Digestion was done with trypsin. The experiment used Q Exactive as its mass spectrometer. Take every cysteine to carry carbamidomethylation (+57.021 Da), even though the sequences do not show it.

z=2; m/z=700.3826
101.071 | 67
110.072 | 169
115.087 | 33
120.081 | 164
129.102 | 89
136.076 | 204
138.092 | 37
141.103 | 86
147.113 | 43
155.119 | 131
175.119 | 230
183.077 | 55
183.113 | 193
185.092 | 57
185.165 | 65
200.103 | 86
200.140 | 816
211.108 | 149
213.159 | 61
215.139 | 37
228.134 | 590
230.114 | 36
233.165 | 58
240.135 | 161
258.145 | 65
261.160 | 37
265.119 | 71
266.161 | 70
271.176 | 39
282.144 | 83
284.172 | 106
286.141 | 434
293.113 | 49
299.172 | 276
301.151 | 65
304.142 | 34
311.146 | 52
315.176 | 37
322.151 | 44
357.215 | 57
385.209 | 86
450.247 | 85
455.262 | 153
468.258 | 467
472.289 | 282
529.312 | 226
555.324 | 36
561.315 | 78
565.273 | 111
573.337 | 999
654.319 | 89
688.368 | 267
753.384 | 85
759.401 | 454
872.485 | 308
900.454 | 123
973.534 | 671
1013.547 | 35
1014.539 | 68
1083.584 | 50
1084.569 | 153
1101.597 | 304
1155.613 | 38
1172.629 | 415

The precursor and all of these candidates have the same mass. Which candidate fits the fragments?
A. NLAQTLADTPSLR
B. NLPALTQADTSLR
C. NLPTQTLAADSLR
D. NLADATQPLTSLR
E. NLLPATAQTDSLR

Option A, NLAQTLADTPSLR.

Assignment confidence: 0.99
Identified fragments: imm(Q) = 101.071 | y1 = 175.119 | int(PS) = 185.092 | int(AQ) = 200.103 | a2 = 200.140 | b2-NH3 = 211.108 | int(TL) = 215.139 | b2 = 228.134 | int(QT) = 230.114 | a3 = 271.176 | b3-NH3 = 282.144 | int(TPS) = 286.141 | b3 = 299.172 | int(AQT) = 301.151 | y4-NH3 = 455.262 | y4 = 472.289 | y5-H2O = 555.324 | y5 = 573.337 | y6 = 688.368 | y7 = 759.401 | y8 = 872.485 | y9 = 973.534 | y10-H2O = 1083.584 | y10-NH3 = 1084.569 | y10 = 1101.597 | y11-NH3 = 1155.613 | y11 = 1172.629